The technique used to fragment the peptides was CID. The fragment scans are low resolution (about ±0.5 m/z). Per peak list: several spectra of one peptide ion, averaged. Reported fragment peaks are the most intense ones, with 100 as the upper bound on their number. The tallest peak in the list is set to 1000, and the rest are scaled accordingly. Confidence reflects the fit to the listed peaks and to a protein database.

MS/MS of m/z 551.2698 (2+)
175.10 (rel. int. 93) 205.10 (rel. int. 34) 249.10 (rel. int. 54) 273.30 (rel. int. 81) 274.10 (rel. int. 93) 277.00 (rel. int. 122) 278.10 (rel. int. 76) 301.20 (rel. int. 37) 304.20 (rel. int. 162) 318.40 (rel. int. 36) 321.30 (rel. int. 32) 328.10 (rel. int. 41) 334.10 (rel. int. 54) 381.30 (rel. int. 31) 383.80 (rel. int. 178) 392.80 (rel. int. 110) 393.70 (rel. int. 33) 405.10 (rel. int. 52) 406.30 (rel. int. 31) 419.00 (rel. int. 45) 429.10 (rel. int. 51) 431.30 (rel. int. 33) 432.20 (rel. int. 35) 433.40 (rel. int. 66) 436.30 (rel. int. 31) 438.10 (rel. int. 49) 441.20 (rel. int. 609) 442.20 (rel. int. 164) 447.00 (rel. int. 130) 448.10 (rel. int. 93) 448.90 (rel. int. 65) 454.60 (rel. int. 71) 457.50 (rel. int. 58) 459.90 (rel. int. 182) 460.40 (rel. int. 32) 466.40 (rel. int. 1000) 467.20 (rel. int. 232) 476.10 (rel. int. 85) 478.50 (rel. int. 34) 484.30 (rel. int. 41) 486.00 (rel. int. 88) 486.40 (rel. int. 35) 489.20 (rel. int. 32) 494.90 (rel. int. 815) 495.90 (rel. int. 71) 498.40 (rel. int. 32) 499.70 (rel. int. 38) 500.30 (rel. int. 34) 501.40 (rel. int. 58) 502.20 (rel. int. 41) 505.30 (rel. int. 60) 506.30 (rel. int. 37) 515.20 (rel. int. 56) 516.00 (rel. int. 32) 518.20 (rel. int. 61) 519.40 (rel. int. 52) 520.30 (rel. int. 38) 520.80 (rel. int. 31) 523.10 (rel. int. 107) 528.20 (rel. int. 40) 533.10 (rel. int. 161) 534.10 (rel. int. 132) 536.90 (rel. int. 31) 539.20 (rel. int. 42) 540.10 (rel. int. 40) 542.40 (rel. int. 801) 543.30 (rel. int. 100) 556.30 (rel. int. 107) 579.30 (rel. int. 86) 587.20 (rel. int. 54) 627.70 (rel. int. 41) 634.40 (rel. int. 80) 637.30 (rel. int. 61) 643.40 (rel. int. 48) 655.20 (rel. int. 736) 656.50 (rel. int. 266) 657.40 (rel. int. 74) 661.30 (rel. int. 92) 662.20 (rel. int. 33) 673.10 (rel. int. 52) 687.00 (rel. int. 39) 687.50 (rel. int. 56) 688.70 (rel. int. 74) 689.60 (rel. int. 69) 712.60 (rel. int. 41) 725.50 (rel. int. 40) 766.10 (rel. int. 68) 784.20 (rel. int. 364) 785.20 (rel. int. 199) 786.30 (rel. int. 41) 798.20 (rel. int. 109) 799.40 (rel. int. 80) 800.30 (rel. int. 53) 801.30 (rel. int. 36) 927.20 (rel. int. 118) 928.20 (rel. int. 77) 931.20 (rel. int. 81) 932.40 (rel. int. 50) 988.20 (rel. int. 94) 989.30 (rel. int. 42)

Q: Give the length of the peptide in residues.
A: Residues: 9.

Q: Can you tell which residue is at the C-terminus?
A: R, that is, arginine.

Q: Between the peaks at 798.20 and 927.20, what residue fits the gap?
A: For a gap of 129.00, the match is glutamate (E), with residue mass 129.04.

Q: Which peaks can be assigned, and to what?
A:
175.10: y1
304.20: y2
392.80: y6^2
429.10: b4-H2O
441.20: y3
442.20: y3 13C
447.00: b4
466.40: y7^2
494.90: y8^2
528.20: b5-H2O
542.40: prec-H2O^2
556.30: y4
655.20: y5
661.30: b6
662.20: b6 13C
784.20: y6
785.20: y6 13C
798.20: b7
927.20: b8
928.20: b8 13C
931.20: y7
988.20: y8
989.30: y8 13C

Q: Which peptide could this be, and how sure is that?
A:
#1 LGFEVDHER [99%]